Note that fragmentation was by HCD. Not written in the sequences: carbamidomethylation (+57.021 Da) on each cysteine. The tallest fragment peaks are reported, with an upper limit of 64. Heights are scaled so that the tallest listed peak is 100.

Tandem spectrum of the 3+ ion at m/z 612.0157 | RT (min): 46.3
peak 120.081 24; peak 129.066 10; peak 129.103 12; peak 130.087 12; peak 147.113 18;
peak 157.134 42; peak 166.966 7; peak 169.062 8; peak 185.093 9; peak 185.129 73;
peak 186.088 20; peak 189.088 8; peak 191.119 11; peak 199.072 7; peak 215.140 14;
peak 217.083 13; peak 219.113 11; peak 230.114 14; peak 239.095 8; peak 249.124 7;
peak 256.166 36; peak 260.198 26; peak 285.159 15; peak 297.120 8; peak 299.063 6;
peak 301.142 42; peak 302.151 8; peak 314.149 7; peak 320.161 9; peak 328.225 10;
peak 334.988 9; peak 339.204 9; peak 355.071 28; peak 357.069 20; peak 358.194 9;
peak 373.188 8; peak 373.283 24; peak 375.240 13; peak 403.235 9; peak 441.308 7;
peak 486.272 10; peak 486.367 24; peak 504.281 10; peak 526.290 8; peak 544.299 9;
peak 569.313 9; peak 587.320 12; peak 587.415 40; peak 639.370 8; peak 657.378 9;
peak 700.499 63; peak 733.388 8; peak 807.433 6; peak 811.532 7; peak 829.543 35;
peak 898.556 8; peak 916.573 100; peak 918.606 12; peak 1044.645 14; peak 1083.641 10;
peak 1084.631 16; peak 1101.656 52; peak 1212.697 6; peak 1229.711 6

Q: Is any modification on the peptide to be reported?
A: No reportable modification.

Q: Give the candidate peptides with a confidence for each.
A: LAAFTTQGQSELTLLLK - 99%

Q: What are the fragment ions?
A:
m/z 120.081: Imm-F
m/z 129.103: y1-H2O
m/z 130.087: y1-NH3
m/z 147.113: y1
m/z 157.134: a2
m/z 185.129: b2
m/z 186.088: internal QG
m/z 189.088: internal SE-CO
m/z 191.119: internal AF-CO
m/z 199.072: internal SE-H2O
m/z 215.140: internal LT
m/z 217.083: internal SE
m/z 219.113: internal AF
m/z 230.114: internal TQ
m/z 249.124: internal FT
m/z 256.166: b3
m/z 260.198: y2
m/z 302.151: internal AFT-H2O
m/z 314.149: internal QGQ
m/z 320.161: internal AFT
m/z 328.225: internal LTL
m/z 373.283: y3
m/z 375.240: a4
m/z 403.235: b4
m/z 441.308: internal LTLL
m/z 486.272: b5-H2O
m/z 486.367: y4
m/z 504.281: b5
m/z 587.320: b6-H2O
m/z 587.415: y5
m/z 657.378: y12-NH3²⁺
m/z 700.499: y6
m/z 733.388: b7
m/z 811.532: y7-H2O
m/z 829.543: y7
m/z 898.556: y8-H2O
m/z 916.573: y8
m/z 1083.641: y10-H2O
m/z 1084.631: y10-NH3
m/z 1101.656: y10
m/z 1212.697: y11-NH3
m/z 1229.711: y11

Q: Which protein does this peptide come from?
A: eIF5-mimic protein 2 (BZW1, Q7L1Q6), residues 328 to 344.

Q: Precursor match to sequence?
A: The error is +0.3 ppm, given a calculated m/z of 612.0155.